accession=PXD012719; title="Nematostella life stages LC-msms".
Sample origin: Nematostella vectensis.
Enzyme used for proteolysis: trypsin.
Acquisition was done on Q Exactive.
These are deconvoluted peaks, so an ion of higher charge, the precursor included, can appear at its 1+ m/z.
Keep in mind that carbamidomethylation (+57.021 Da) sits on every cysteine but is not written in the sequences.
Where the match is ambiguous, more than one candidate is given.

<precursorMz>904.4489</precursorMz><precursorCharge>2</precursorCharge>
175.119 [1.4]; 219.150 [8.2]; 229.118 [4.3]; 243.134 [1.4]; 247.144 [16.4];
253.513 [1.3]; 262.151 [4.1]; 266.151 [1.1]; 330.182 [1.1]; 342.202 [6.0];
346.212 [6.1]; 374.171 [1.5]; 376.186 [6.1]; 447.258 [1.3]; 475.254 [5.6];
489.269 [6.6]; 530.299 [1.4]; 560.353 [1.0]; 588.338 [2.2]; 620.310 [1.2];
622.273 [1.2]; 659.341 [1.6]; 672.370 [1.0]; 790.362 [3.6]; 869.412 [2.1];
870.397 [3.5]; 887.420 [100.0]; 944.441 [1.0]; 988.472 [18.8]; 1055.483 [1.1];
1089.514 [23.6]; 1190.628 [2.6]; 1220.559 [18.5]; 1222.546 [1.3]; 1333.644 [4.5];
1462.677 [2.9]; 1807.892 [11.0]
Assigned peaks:
887.420 y9
1089.514 y11
988.472 y10
1220.559 y12
247.144 b2
1807.892 precursor
219.150 a2
489.269 FVEL internal
376.186 FVE internal
346.212 b3
342.202 VEL internal
475.254 b4
1333.644 y13
229.118 VE internal
262.151 y2
790.362 y8
870.397 y9-NH3
1462.677 y14
588.338 b5
869.412 y9-H2O
374.171 y3-NH3
175.119 y1
243.134 EL internal
447.258 a4
622.273 y6
266.151 PPA internal
Matches:
#1 VFVELMTTPPAGSSESR: 99%
Precursor error: +0.6 ppm; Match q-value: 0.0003; Protein match: RRM domain-containing protein (NEMVEDRAFT_v1g245351, A7SHQ6); Organism: Nematostella vectensis